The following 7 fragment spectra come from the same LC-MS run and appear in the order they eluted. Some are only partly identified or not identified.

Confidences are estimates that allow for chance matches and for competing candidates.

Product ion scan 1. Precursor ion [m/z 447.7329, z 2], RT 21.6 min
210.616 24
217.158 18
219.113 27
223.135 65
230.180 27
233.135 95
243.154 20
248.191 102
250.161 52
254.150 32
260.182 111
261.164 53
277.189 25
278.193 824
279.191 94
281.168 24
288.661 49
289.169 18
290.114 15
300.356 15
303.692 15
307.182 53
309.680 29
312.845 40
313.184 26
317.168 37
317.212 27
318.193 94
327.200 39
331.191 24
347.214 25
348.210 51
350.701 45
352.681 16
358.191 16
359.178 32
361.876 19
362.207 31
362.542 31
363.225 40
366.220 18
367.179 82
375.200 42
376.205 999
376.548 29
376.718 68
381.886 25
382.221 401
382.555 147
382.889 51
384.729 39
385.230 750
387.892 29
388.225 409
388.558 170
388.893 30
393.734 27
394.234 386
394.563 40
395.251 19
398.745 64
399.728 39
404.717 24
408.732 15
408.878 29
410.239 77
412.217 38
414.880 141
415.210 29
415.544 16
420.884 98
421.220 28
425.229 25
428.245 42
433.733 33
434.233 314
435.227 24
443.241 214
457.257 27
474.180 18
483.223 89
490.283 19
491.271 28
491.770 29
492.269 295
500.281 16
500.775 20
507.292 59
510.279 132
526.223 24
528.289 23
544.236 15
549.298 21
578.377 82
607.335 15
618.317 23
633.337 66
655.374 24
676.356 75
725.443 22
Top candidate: AFK[Label:2H(4)]ES[Phospho]PK[Label:2H(4)] - 75%; or none of these - 25%
Explained peaks:
248.191  y2
544.236  y4
676.356  y5
412.217  y6 2+
219.113  b2
230.180  y2-H2O
317.212  y3-H3PO4
526.223  y4-H2O
578.377  y5-H3PO4
725.443  y6-H3PO4
363.225  y6-H3PO4 2+
549.298  b5-H3PO4
398.745  prec-H3PO4 2+

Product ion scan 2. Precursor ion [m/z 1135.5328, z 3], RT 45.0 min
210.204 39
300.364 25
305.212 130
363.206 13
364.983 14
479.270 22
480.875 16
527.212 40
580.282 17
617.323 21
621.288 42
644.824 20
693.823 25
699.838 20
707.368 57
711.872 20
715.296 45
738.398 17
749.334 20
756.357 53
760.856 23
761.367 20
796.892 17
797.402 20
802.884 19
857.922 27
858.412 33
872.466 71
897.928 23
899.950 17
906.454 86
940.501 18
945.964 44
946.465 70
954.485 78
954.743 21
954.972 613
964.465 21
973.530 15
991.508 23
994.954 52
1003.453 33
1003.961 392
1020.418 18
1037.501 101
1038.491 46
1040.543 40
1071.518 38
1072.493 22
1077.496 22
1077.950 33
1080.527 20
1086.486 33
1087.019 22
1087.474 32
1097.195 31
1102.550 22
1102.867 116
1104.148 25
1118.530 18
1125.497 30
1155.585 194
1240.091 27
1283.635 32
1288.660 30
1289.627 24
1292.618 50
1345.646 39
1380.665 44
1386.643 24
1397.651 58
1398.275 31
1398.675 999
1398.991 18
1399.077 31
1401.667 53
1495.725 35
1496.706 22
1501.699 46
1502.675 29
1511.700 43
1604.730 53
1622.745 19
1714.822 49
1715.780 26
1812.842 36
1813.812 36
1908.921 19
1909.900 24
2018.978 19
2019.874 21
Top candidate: ASASR[Label:13C(6)]PQPAPADGADPPPAEEPEAR[Label:13C(6)]PDGEGS[Phospho]PGK[Label:2H(4)] - 90%
Explained peaks:
305.212  y3
715.296  y7
1386.643  y13
693.823  y13 2+
1715.780  y16
1003.961  y19 2+
1125.497  y22 2+
479.270  b5
872.466  b9
1040.543  b11
1155.585  b12
1283.635  b14
1398.675  b15
699.838  b15 2+
1495.725  b16
796.892  b17 2+
2018.978  b21
1345.646  b27 2+
617.323  y7-H3PO4
991.508  y10-H3PO4
1288.660  y13-H3PO4
644.824  y13-H3PO4 2+
749.334  y14-H2O 2+
1714.822  y17-H3PO4
857.922  y17-H3PO4 2+
906.454  y18-H3PO4 2+
1908.921  y19-H3PO4
954.972  y19-H3PO4 2+
994.954  y19-H2O 2+
1380.665  b15-H2O
1501.699  b31-H3PO4 2+
1102.867  prec-H3PO4 3+
363.206  internal-EAR[Label:13C(6)]
527.212  internal-PADGAD
621.288  internal-PPPAEE

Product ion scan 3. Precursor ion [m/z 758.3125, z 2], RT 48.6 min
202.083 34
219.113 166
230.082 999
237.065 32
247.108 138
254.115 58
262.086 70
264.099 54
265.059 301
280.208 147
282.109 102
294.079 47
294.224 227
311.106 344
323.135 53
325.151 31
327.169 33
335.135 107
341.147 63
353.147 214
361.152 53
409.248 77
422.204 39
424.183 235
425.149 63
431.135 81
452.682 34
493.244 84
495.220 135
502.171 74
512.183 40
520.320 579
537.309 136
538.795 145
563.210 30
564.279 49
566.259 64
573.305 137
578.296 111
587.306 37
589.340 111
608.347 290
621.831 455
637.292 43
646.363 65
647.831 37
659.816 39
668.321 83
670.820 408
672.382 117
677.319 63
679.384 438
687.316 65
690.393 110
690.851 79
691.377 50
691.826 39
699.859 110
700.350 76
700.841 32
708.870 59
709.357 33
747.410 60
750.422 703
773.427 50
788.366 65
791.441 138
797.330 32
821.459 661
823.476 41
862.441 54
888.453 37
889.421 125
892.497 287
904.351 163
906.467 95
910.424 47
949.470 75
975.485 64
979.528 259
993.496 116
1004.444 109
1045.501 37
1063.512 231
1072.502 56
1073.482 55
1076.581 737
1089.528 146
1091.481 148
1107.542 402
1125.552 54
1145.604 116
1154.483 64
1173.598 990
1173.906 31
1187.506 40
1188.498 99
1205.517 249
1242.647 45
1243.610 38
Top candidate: YM[Oxidation]NSDTTS[Phospho]PELR[Label:13C(6)] - 99%
Explained peaks:
294.224  y2
520.320  y4
687.316  y5
788.366  y6
889.421  y7
1004.444  y8
1091.481  y9
1205.517  y10
311.106  b2
425.149  b3
512.183  b4
589.340  y5-H3PO4
690.393  y6-H3PO4
791.441  y7-H3PO4
906.467  y8-H3PO4
993.496  y9-H3PO4
1107.542  y10-H3PO4
1187.506  y10-H2O
1188.498  y10-NH3
247.108  b2-CH4SO
361.152  b3-CH4SO
563.210  b5-CH4SO

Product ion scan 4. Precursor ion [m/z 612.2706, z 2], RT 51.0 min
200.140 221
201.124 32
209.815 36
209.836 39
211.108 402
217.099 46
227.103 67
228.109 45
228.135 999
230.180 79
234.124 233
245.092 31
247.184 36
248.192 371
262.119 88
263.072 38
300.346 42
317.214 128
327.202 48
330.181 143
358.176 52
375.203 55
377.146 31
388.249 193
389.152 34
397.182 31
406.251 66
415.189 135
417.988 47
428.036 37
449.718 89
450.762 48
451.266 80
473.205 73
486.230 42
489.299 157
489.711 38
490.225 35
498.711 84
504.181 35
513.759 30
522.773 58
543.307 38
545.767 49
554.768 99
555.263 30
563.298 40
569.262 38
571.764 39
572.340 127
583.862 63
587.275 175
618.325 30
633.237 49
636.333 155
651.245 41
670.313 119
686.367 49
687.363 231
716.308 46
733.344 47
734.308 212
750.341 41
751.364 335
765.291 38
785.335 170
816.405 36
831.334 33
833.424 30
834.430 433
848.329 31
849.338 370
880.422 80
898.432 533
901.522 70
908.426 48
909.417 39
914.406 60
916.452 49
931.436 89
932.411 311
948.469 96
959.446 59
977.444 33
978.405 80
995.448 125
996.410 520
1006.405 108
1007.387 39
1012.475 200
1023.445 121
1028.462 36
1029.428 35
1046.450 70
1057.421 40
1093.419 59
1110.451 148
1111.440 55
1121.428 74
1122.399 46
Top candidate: LNFDM[Oxidation]TAS[Phospho]PK[Label:2H(4)] - 99%
Explained peaks:
248.192  y2
415.189  y3
486.230  y4
587.275  y5
734.308  y6
849.338  y7
996.410  y8
498.711  y8 2+
1110.451  y9
228.135  b2
375.203  b3
490.225  b4
230.180  y2-H2O
317.214  y3-H3PO4
397.182  y3-H2O
388.249  y4-H3PO4
489.299  y5-H3PO4
569.262  y5-H2O
636.333  y6-H3PO4
670.313  y6-CH4SO
716.308  y6-H2O
751.364  y7-H3PO4
785.335  y7-CH4SO
831.334  y7-H2O
898.432  y8-H3PO4
932.411  y8-CH4SO
978.405  y8-H2O
449.718  y8-H3PO4 2+
1012.475  y9-H3PO4
1046.450  y9-CH4SO
1093.419  y9-NH3
211.108  b2-NH3
358.176  b3-NH3
473.205  b4-NH3
200.140  a2
234.124  internal-NF-CO
262.119  internal-NF
263.072  internal-DM[Oxidation]
377.146  internal-NFD

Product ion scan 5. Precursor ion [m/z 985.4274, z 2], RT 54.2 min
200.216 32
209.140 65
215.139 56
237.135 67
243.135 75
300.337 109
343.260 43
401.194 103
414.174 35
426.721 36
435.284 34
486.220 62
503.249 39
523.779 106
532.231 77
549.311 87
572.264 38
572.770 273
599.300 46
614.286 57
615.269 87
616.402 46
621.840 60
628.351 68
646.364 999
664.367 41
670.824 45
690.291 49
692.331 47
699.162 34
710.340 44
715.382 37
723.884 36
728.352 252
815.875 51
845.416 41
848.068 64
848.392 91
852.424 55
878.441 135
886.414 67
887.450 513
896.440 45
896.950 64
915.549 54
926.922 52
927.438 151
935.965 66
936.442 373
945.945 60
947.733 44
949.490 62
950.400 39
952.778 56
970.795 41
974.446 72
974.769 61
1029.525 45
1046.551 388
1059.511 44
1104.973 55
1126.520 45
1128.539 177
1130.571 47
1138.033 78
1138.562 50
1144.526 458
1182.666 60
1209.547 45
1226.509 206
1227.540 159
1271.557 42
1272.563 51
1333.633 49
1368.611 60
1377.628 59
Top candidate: LESSDLT[Phospho]PPHS[Phospho]PPPSSR[Label:13C(6)] - 99%
Explained peaks:
549.311  y5
646.364  y6
1144.526  y10
572.770  y10 2+
243.135  b2
532.231  b5
628.351  y6-H2O
715.382  y7-H3PO4
426.721  y8-H3PO4 2+
949.490  y9-H3PO4
1046.551  y10-H3PO4
1126.520  y10-H2O
523.779  y10-H3PO4 2+
614.286  y11-H3PO4 2+
670.824  y12-H3PO4 2+
728.352  b7-H3PO4
1059.511  b10-H3PO4
1226.509  b11-H3PO4
215.139  a2
936.442  prec-H3PO4 2+

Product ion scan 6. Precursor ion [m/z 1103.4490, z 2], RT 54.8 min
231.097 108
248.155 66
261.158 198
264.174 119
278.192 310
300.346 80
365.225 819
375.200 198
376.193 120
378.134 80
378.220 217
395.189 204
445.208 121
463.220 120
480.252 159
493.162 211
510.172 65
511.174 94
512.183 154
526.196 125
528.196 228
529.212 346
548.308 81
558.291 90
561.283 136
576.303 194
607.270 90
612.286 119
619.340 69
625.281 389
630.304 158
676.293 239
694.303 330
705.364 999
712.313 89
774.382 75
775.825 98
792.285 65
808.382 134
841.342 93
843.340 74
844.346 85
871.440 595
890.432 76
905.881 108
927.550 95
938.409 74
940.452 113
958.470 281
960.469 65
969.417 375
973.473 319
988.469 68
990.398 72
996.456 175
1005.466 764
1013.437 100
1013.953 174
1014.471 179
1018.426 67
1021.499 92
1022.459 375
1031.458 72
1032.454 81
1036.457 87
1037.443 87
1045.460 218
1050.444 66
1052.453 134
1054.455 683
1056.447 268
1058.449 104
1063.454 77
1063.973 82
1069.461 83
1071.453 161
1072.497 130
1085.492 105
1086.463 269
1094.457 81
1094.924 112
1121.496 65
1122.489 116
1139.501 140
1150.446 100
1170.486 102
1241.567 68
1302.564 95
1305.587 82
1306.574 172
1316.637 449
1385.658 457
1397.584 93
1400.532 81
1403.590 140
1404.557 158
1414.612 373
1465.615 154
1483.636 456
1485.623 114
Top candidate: TEM[Oxidation]DK[Label:2H(4)]S[Phospho]PFNSPS[Phospho]PQDSPR[Label:13C(6)] - 99%
Explained peaks:
278.192  y2
365.225  y3
480.252  y4
705.364  y6
969.417  y8
1056.447  y9
1170.486  y10
1414.612  y12
231.097  b2
378.134  b3
493.162  b4
625.281  b5
792.285  b6
1150.446  b9
774.382  y7-H3PO4
871.440  y8-H3PO4
958.470  y9-H3PO4
1316.637  y12-H3PO4
1397.584  y12-NH3
1483.636  y13-H3PO4
808.382  y14-H3PO4 2+
905.881  y15-H2O 2+
561.283  b5-CH4SO
607.270  b5-H2O
694.303  b6-H3PO4
1139.501  b10-H3PO4
1054.455  prec-H3PO4 2+
1071.453  prec-CH4SO 2+
1094.924  prec-NH3 2+
248.155  internal-DK[Label:2H(4)]
395.189  internal-M[Oxidation]DK[Label:2H(4)]

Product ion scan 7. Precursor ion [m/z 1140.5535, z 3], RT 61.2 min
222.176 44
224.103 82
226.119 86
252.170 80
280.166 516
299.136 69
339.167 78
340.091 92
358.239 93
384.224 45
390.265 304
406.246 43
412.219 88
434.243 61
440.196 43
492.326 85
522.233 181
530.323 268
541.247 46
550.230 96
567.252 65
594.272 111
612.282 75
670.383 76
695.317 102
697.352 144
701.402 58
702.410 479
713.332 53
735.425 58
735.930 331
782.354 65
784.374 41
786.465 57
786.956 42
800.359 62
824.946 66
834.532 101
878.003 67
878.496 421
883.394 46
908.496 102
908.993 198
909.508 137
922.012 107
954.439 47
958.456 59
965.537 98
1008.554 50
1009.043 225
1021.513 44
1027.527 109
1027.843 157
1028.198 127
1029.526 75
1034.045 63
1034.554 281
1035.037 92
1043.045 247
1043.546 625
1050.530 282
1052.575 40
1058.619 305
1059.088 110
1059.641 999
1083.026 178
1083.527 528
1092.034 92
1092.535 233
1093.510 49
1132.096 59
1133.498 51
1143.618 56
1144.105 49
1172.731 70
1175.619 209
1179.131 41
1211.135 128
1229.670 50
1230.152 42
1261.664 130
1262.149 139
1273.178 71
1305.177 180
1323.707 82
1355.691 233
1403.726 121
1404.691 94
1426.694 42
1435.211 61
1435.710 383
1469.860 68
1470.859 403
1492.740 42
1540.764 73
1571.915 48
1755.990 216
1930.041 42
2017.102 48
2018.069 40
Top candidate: ATS[Phospho]PLC[Carbamidomethyl]TSTASM[Oxidation]VSSSPSTPSNIPQK[Label:2H(4)]PSQPAAK[Label:2H(4)] - 90%; or AT[Phospho]SPLC[Carbamidomethyl]TSTASM[Oxidation]VSSSPSTPSNIPQK[Label:2H(4)]PSQPAAK[Label:2H(4)] - 10%
The peaks do not settle the modification site.
Explained peaks (first sequence):
222.176  y2
390.265  y4
702.410  y7
834.532  y8
1059.641  y10
530.323  y10 2+
1172.731  y11
1470.859  y14
735.930  y14 2+
1571.915  y15
786.465  y15 2+
1755.990  y17
878.496  y17 2+
922.012  y18 2+
1930.041  y19
965.537  y19 2+
2017.102  y20
1009.043  y20 2+
1132.096  y22 2+
1175.619  y23 2+
1211.135  y24 2+
1261.664  y25 2+
1305.177  y26 2+
1355.691  y27 2+
1435.710  y28 2+
1540.764  y30 2+
1027.527  y30 3+
340.091  b3
550.230  b5
1143.618  y23-CH4SO 2+
1179.131  y24-CH4SO 2+
1273.178  y26-CH4SO 2+
1323.707  y27-CH4SO 2+
1426.694  y28-H2O 2+
339.167  b4-H3PO4
612.282  b6-H3PO4
713.332  b7-H3PO4
800.359  b8-H3PO4
522.233  a5
226.119  internal-PQ
299.136  internal-PSN
358.239  internal-PQK[Label:2H(4)]
412.219  internal-PSNI
670.383  internal-PQK[Label:2H(4)]PSQ

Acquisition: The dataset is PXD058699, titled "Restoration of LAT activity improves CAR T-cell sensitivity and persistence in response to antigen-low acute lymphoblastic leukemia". Sampled organism(s): Homo sapiens. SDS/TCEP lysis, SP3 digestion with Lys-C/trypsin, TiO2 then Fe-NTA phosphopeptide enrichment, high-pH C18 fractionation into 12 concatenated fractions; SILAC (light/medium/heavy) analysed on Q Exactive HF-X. Sample details: strain: Jurkat (CD22BBz CAR clone) co-incubated with NALM6; material: cells; time: 15 min co-incubation; extract: phosphopeptides (TiO2 and Fe-NTA enrichment); fraction: high pH fraction 11. Digested with trypsin. Instrument: Q Exactive HF-X, HCD.